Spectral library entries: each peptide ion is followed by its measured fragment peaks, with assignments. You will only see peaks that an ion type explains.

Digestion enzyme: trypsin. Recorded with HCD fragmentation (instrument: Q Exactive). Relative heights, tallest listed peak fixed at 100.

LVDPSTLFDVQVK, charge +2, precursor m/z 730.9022
mz[1248.646]=48 "y11"
mz[1133.620]=64 "y10"
mz[1036.571]=24 "y9"
mz[949.537]=23 "y8"
mz[848.486]=28 "y7"
mz[735.404]=42 "y6"
mz[661.317]=11 "internal PSTLFD"
mz[588.337]=15 "y5"
mz[567.315]=39 "y10++"
mz[494.260]=12 "b5-H2O"
mz[359.196]=16 "y6-H2O++"
mz[328.187]=39 "b3"
mz[286.140]=13 "internal PST"
mz[213.159]=54 "b2"
mz[185.165]=100 "a2"
mz[147.113]=24 "y1"
mz[129.102]=35 "y1-H2O"
mz[120.081]=48 "imm(F)"
mz[101.071]=20 "imm(Q)"
Confidence in the match: high, 99%

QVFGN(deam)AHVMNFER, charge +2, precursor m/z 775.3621
mz[1322.592]=36 "y11"
mz[1175.524]=24 "y10"
mz[1118.501]=15 "y9"
mz[1003.474]=35 "y8"
mz[932.438]=28 "y7"
mz[837.392]=8 "b8-NH3"
mz[795.381]=24 "y6"
mz[766.853]=100 "precursor-NH3++"
mz[766.360]=45 "precursor-H2O++"
mz[738.317]=13 "b7-NH3"
mz[711.334]=9 "y12++"
mz[696.312]=31 "y5"
mz[661.799]=36 "y11++"
mz[588.264]=13 "y10++"
mz[565.270]=13 "y4"
mz[559.752]=12 "y9++"
mz[529.236]=14 "b5-H2O"
mz[502.241]=23 "y8++"
mz[466.723]=15 "y7++"
mz[451.226]=6 "y3"
mz[375.203]=5 "b3"
mz[358.174]=8 "b3-NH3"
mz[320.123]=8 "internal FGN(deam)"
mz[304.160]=6 "y2"
mz[244.092]=5 "internal GN(deam)A"
mz[231.116]=5 "internal VM"
mz[228.134]=30 "b2"
mz[210.124]=13 "b2-H2O"
mz[200.139]=43 "a2"
mz[175.119]=38 "y1"
mz[120.081]=34 "imm(F)"
mz[110.072]=12 "imm(H)"
Confidence in the match: high, 99%